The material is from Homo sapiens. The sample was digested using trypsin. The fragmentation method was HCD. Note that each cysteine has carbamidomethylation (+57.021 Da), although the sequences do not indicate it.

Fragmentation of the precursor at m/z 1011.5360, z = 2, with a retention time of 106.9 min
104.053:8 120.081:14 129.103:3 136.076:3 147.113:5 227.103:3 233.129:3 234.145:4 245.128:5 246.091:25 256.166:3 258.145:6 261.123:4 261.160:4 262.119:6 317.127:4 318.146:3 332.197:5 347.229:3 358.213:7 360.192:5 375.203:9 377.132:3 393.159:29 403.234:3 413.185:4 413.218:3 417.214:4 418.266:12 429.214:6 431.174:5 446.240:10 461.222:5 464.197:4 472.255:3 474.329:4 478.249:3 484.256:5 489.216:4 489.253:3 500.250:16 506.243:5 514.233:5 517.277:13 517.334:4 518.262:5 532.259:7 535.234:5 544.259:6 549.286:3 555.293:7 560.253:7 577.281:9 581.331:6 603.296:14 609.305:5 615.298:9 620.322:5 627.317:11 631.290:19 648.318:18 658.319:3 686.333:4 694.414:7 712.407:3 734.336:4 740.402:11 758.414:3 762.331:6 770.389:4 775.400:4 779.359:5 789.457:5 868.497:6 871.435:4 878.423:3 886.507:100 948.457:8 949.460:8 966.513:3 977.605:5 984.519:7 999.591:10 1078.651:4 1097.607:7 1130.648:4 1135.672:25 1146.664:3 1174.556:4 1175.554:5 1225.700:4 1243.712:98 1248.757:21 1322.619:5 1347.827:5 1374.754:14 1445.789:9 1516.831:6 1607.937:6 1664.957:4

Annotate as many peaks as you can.
886.507 → y8
1243.712 → y11
393.159 → b3
246.091 → b2
631.290 → b6-NH3
648.318 → b6
120.081 → immonium F
1374.754 → y12
627.317 → int. PPSMTI
999.591 → y9
446.240 → int. NFLA
577.281 → b5
375.203 → int. NFL
1445.789 → y13
104.053 → immonium M
358.213 → int. PFL
560.253 → b5-NH3
868.497 → y8-H2O
1516.831 → y14
262.119 → int. NF
762.331 → b7-NH3
514.233 → int. PPSMT
779.359 → b7
620.322 → a6
506.243 → b4
245.128 → int. PF
789.457 → y7
147.113 → y1
332.197 → int. FLA
413.185 → int. PPSM
1225.700 → y11-H2O
261.160 → int. FL
489.216 → b4-NH3
474.329 → y4
549.286 → a5
256.166 → int. LAA
1146.664 → y10
403.234 → int. FLAA
129.103 → y1-H2O
478.249 → a4
489.253 → int. MPFL

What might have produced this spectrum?
MNFLAAMPFLPPSMTILK (very strong, 99%)

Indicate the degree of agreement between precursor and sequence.
With a calculated m/z of 1011.5349, the error comes to +1.1 ppm.

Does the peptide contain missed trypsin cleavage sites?
It has none.